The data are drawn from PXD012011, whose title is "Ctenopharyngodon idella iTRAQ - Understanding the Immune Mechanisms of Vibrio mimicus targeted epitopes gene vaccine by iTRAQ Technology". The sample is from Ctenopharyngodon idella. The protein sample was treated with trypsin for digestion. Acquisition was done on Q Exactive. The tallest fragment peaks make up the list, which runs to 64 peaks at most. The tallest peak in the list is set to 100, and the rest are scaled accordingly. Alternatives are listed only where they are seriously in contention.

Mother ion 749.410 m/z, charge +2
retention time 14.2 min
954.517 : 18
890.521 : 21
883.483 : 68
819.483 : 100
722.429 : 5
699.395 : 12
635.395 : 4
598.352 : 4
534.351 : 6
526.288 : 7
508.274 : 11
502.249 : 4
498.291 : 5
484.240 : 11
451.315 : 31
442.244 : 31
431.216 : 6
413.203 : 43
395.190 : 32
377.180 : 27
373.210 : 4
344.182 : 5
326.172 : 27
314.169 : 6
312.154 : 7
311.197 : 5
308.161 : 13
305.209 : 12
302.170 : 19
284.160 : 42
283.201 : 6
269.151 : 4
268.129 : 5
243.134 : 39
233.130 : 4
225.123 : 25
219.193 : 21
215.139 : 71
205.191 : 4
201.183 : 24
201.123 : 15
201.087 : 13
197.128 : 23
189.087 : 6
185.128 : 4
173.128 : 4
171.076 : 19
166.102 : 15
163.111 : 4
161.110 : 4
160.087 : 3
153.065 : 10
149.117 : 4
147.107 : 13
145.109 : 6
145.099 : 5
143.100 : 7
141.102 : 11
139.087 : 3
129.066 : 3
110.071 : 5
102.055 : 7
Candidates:
1) EITSLAPSTM(ox)K(itraq8) (confidence 0.99)
Chemical formula: C57[13C]7H112N15[15N]O22S
Explained intensity: 67%
Backbone bonds with an ion: 8 of 10
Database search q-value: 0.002
Protein's organism: Ctenopharyngodon idella
Residues the ladder does not order: E1-I2, P7-S8
Peaks accounted for:
954.517 : 18 <y6+>
890.521 : 21 <y6-CH4SO+>
883.483 : 68 <y5+>
819.483 : 100 <y5-CH4SO+>
722.429 : 5 <y4-CH4SO+>
699.395 : 12 <y3+>
635.395 : 4 <unknown>
598.352 : 4 <y2+>
534.351 : 6 <y2-CH4SO+>
526.288 : 7 <b5-H2O+>
508.274 : 11 <unknown>
502.249 : 4 <unknown>
498.291 : 5 <unknown>
484.240 : 11 <unknown>
451.315 : 31 <y1+>
442.244 : 31 <y5++>
431.216 : 6 <b4+>
413.203 : 43 <b4-H2O+>
395.190 : 32 <unknown>
377.180 : 27 <unknown>
373.210 : 4 <internal-TSLA>
344.182 : 5 <b3+>
326.172 : 27 <b3-H2O+>
314.169 : 6 <unknown>
312.154 : 7 <unknown>
311.197 : 5 <unknown>
308.161 : 13 <unknown>
305.209 : 12 <intact tag>
302.170 : 19 <internal-ITS>
284.160 : 42 <internal-ITS-H2O>
283.201 : 6 <unknown>
269.151 : 4 <unknown>
268.129 : 5 <unknown>
243.134 : 39 <b2+>
233.130 : 4 <unknown>
225.123 : 25 <b2-H2O+>
219.193 : 21 <unknown>
215.139 : 71 <a2+>
205.191 : 4 <unknown>
201.183 : 24 <unknown>
201.123 : 15 <internal-SL>
201.087 : 13 <unknown>
197.128 : 23 <unknown>
189.087 : 6 <internal-TS>
185.128 : 4 <internal-LA>
173.128 : 4 <internal-SL-CO>
171.076 : 19 <internal-TS-H2O>
166.102 : 15 <unknown>
163.111 : 4 <unknown>
161.110 : 4 <unknown>
160.087 : 3 <unknown>
153.065 : 10 <unknown>
149.117 : 4 <unknown>
147.107 : 13 <unknown>
145.109 : 6 <unknown>
145.099 : 5 <unknown>
143.100 : 7 <unknown>
141.102 : 11 <unknown>
139.087 : 3 <unknown>
129.066 : 3 <unknown>
110.071 : 5 <unknown>
102.055 : 7 <a1+>